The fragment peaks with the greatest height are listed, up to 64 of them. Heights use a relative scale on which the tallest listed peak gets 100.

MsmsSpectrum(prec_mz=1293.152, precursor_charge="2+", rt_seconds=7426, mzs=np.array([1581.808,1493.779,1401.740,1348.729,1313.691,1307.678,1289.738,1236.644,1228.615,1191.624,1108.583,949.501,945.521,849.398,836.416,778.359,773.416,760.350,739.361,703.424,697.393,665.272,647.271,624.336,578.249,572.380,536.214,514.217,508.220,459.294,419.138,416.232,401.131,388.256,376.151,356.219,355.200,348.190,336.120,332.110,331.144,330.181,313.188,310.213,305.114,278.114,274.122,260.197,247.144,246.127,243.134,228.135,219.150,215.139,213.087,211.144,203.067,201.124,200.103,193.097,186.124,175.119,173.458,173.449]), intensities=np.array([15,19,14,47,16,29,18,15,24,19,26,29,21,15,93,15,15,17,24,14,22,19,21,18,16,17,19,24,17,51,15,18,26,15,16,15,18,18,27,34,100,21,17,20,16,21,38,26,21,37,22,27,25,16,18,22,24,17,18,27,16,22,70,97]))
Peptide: FVSDESIVQSSVAQYNQMIAQLK (confidence 0.99)
Theoretical neutral mass: 2584.2843 Da | Intensity explained: 24% | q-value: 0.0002 | Protein match: Peptidase, M48 family (HMPREF0397_1925, D5RFE0) | Observed mass: 2584.289 Da | Order not fixed by the main ion series: F1-V2, S3-E5, S6-I7, V8-S10, S11-V12, N16-Q17, L22-K23
Fragment assignments: 219.15: a2, 247.14: b2, 260.20: y2, 313.19: internal-IAQ, 332.11: internal-SDE, 388.26: y3, 459.29: y4, 572.38: y5, 578.25: b5, 647.27: b6-H2O, 703.42: y6, 760.35: b7-H2O, 778.36: b7, 945.52: y8, 1108.58: y9, 1236.64: y10, 1307.68: y11, 1493.78: y13

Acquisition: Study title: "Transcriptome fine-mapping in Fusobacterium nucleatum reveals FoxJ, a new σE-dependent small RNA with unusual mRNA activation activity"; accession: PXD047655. Sample species: Fusobacterium nucleatum subsp. nucleatum ATCC 23726. Recorded for this sample: strain: ATCC 23726; material: cells; genome: NZ_CP028109.1. The protease here was trypsin. Fragmentation: HCD; instrument: Orbitrap Fusion.